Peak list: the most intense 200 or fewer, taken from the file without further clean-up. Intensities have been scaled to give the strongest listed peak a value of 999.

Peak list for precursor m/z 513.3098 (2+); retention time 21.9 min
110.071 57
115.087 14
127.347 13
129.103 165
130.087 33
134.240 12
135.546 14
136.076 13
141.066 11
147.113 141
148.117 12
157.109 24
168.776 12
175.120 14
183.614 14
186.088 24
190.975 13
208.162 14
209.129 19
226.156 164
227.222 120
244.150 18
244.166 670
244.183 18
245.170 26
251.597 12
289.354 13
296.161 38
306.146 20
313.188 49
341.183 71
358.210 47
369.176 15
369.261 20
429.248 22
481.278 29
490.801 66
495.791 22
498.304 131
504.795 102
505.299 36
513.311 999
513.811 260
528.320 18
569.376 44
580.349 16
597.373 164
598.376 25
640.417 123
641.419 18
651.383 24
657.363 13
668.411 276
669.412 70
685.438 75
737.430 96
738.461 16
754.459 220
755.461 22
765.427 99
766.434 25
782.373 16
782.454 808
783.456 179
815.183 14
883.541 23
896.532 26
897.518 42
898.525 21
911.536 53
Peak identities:
* 129.103 = y1-H2O
* 130.087 = y1-NH3
* 147.113 = y1
* 148.117 = y1 13C
* 186.088 = AN internal
* 226.156 = y2-H2O
* 244.166 = y2
* 245.170 = y2 13C
* 341.183 = y3-NH3
* 358.210 = y3
* 369.261 = b3
* 429.248 = y4
* 481.278 = b4-NH3
* 498.304 = b4
* 504.795 = p-NH3^2
* 505.299 = p-NH3^2 13C
* 513.311 = p^2
* 513.811 = p^2 13C
* 528.320 = y5
* 569.376 = a5
* 580.349 = b5-NH3
* 597.373 = b5
* 598.376 = b5 13C
* 640.417 = a6
* 641.419 = a6 13C
* 651.383 = b6-NH3
* 657.363 = y6
* 668.411 = b6
* 669.412 = b6 13C
* 754.459 = a7
* 755.461 = a7 13C
* 765.427 = b7-NH3
* 766.434 = b7-NH3 13C
* 782.454 = b7
* 783.456 = b7 13C
Potential peptides:
* RLVEVANPK - secure
PTMs: none
Chemical formula: C45H80N14O13
Intensity explained: 83%
Bonds covered: 6 of 8
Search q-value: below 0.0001
Observed mass: 1024.605 Da
Residues whose order the peaks leave open: R1-V3

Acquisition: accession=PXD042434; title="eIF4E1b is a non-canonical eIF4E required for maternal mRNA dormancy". The specimen is from Danio rerio. Proteolysis: trypsin. The data were collected using HCD fragmentation.